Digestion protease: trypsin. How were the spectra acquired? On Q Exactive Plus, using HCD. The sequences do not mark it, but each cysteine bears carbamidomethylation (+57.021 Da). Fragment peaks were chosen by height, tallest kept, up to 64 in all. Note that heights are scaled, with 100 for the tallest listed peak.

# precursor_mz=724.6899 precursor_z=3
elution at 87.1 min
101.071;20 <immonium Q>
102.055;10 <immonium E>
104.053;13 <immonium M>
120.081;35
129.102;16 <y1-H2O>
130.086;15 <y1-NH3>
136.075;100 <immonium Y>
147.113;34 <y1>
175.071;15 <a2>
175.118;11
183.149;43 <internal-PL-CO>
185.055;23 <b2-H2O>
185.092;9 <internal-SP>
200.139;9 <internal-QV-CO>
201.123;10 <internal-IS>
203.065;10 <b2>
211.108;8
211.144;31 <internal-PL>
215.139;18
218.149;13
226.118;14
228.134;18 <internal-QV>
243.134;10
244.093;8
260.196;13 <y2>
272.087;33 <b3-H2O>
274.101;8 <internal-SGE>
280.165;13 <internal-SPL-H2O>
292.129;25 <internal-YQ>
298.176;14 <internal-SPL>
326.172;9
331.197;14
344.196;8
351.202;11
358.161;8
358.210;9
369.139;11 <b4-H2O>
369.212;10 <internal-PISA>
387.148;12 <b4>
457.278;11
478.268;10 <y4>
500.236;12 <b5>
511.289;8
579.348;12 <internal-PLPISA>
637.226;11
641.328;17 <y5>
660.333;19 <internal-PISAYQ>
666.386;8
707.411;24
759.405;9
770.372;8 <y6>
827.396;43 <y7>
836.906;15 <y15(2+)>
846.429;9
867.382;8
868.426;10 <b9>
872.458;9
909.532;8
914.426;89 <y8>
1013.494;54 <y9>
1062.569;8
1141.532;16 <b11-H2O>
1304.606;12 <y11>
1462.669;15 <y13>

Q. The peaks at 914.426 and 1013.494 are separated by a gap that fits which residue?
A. Gap 99.068: valine (V), residue mass 99.068.

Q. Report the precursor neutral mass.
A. Applying (m/z − 1.00728) × 3 yields 2171.048 Da.

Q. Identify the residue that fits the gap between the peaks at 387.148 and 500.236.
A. Peak-to-peak difference 113.088; matches leucine or isoleucine (L/I), residue mass 113.084.

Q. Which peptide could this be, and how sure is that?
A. DSSPLPISAYQVSGEYSMIK (0.99)

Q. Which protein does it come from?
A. Delta-aminolevulinic acid dehydratase (AXG93_2960s1030, A0A176W9Z2), residues 383 to 402; number of other genes with the same peptide: 1.

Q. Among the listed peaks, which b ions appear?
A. b2, b4, b5 and b9.